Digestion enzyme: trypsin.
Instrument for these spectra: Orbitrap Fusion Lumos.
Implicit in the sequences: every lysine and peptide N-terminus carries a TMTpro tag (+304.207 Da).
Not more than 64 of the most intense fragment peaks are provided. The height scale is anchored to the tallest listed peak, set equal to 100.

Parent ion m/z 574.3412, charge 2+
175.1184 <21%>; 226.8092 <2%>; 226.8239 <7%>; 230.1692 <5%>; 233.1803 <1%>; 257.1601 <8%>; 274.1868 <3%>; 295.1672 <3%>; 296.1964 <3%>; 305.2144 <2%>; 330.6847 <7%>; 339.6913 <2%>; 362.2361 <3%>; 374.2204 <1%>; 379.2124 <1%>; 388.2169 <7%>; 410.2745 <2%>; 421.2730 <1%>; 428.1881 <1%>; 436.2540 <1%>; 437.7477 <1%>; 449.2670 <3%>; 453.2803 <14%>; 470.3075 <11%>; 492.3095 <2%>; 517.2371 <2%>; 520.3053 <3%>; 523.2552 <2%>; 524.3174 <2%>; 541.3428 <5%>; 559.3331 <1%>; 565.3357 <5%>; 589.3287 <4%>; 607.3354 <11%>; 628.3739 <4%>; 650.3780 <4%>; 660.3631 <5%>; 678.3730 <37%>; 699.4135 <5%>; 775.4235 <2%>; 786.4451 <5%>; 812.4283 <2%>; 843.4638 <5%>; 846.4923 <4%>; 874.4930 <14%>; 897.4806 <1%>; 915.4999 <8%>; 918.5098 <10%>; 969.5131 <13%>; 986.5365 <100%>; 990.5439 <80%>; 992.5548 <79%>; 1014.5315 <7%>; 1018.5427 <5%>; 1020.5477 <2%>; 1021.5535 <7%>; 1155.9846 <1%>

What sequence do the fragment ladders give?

The uncharged mass of the precursor at m/z 574.3412 (2+) is 1146.668 Da.

Start at 19.018 (water plus a proton) and follow the y series from the C-terminus:
y1 175.1184: +156.1006 = R
y2 274.1868: +99.0684 = V
y4 470.3075: +196.1207 = a gap that could be P + V
y5 541.3428: +71.0353 = A
y6 628.3739: +87.0311 = S
y7 699.4135: +71.0396 = A
y8 786.4451: +87.0316 = S
The whole peptide (MH+) lies 361.23 above the last y ion, matching G with the terminal +304.21

We read the b series from the N-terminus, starting from a proton (1.007):
b1 362.2361: +361.2288 = G with the terminal +304.21
b2 449.2670: +87.0309 = S
b3 520.3053: +71.0383 = A
b4 607.3354: +87.0301 = S
b5 678.3730: +71.0376 = A
b6 775.4235: +97.0505 = P
b7 874.4930: +99.0695 = V
Difference between MH+ less water and the last b ion: 255.17 = a gap that could be R + V

With a calculated mass of 1146.668 Da, GSASAPVVR is the matched peptide.

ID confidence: 99%
Peak identities:
| m/z | ion |
|---|---|
| 175.12 | y1+ |
| 257.16 | y2-NH3+ |
| 274.19 | y2+ |
| 296.20 | int(PVV) |
| 305.21 | tag ion |
| 362.24 | b1+ |
| 421.27 | a2+ |
| 449.27 | b2+ |
| 453.28 | y4-NH3+ |
| 470.31 | y4+ |
| 492.31 | a3+ |
| 520.31 | b3+ |
| 524.32 | y5-NH3+ |
| 541.34 | y5+ |
| 565.34 | parent-H2O++ |
| 589.33 | b4-H2O+ |
| 607.34 | b4+ |
| 628.37 | y6+ |
| 650.38 | a5+ |
| 660.36 | b5-H2O+ |
| 678.37 | b5+ |
| 699.41 | y7+ |
| 775.42 | b6+ |
| 786.45 | y8+ |
| 874.49 | b7+ |